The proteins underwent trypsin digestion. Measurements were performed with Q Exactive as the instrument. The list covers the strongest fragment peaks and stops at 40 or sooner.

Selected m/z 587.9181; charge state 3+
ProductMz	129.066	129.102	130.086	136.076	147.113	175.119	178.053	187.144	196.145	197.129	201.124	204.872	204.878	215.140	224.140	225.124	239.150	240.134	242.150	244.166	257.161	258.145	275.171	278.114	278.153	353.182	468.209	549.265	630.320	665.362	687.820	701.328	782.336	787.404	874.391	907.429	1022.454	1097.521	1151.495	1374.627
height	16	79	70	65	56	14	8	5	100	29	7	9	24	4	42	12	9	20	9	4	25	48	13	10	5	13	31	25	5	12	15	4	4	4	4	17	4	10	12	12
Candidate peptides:
  SFHYETSQNC(cam)MVMK, probability 60%
  another sequence or form, probability 40%
Precursor neutral mass: 1760.732 Da
Peak identities: y1-H2O+ at 129.10 | y1-NH3+ at 130.09 | imm. Y at 136.08 | y1+ at 147.11 | y2+ at 278.15 | y6+ at 782.34